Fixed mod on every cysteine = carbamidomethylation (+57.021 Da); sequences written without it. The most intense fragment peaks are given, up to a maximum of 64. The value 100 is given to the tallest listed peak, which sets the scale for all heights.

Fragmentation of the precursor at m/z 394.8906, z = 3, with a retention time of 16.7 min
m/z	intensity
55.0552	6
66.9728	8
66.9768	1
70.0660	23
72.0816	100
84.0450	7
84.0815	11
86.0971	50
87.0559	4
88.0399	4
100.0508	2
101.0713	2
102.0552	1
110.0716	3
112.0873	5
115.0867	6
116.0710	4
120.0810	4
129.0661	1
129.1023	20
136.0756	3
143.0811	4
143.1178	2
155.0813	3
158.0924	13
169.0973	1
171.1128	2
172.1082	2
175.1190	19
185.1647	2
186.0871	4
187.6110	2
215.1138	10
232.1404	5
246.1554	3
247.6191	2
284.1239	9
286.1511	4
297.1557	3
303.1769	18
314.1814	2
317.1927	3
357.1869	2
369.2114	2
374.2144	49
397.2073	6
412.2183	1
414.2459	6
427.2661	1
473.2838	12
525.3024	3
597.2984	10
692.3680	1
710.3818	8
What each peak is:
m/z 175.1190: y1 +R
m/z 232.1404: y2 +G
m/z 303.1769: y3 +A
m/z 374.2144: y4 +A
m/z 187.6110: y4^2
m/z 473.2838: y5 +V
m/z 186.0871: b2 +NA
m/z 314.1814: b3 +K
m/z 597.2984: b6 +PAD
m/z 710.3818: b7 +L
m/z 215.1138: y2-NH3
m/z 286.1511: y3-NH3
m/z 357.1869: y4-NH3
m/z 297.1557: b3-NH3
m/z 692.3680: b7-H2O
m/z 87.0559: a1
m/z 158.0924: a2
m/z 101.0713: AG-CO internal
m/z 115.0867: AA-CO internal
m/z 129.0661: AG internal
m/z 143.0811: AA internal
m/z 143.1178: VA-CO internal
m/z 169.0973: PA internal
m/z 171.1128: VA internal
m/z 284.1239: PAD internal
m/z 397.2073: PADL internal
m/z 412.2183: KPAD internal
m/z 70.0660: imm(P)
m/z 72.0816: imm(V)
m/z 84.0815: imm(K-NH3)
m/z 86.0971: imm(L/I)
m/z 88.0399: imm(D)
m/z 112.0873: imm(R-NH3)
Ranking:
- NAKPADLVAAGR	99%
Molecular formula: C50H87N17O16
Monoisotopic mass: 1181.6517 Da
Precursor error: -1.4 ppm
Bond coverage: 8 of 11
Protein: M16 family peptidase (CCNA_02661, A0A0H3CB39)
Position in protein: 448-459
Species: Caulobacter vibrioides

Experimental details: Biological source: Caulobacter vibrioides. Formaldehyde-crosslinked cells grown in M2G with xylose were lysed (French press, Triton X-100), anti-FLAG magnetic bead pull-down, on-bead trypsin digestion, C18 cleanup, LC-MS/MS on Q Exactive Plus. Sample details: strain: NA1000 derivative; material: cells; extract: anti-FLAG co-immunoprecipitation after formaldehyde crosslinking. Proteolytic enzyme: trypsin. Fragmentation: HCD; instrument: Q Exactive Plus.